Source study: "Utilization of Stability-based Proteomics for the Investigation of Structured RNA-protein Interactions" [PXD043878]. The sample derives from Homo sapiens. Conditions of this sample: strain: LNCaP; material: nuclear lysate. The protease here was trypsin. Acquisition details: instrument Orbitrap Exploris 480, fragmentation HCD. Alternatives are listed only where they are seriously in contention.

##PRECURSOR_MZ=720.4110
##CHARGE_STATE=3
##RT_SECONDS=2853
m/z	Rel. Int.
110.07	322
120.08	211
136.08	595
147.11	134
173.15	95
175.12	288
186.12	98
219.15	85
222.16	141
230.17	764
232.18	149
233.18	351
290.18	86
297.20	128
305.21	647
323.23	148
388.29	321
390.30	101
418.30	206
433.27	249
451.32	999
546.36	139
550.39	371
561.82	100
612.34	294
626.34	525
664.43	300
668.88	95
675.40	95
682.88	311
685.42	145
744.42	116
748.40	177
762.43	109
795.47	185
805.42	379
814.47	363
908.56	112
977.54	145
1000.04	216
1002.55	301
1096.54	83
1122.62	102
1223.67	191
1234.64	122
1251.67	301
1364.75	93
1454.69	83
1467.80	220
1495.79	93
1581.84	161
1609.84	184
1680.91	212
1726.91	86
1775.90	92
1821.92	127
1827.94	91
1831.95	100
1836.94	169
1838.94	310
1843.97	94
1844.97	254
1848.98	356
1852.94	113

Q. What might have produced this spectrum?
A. (tmtpro)-QLREYQELMNVK(tmtpro) - confident, 99%

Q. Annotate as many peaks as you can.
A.
* 451.32 = y1
* 305.21 = whole tag
* 136.08 = imm. Y
* 626.34 = b7^2
* 805.42 = b10^2
* 550.39 = y2
* 814.47 = b4-17
* 682.88 = b8^2
* 1251.67 = b7
* 664.43 = y3
* 433.27 = b1
* 1467.80 = a9
* 1223.67 = a7
* 795.47 = y4
* 1609.84 = b10
* 748.40 = b9^2
* 1581.84 = a10
* 977.54 = b5-17
* 546.36 = b2
* 1234.64 = b7-17
* 908.56 = y5
* 1122.62 = b6
* 561.82 = b6^2
* 1364.75 = b8
* 1495.79 = b9

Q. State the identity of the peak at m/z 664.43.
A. m/z 664.43 is labelled y3, which refers to the last 3 residues (NVK), charge 1+.

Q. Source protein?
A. Keratin, type II cytoskeletal 8 (KRT8, P05787), residues 370 to 381.

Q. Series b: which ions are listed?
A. b1, b2, b6, b7, b8, b9 and b10.

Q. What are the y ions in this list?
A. y1, y2, y3, y4 and y5.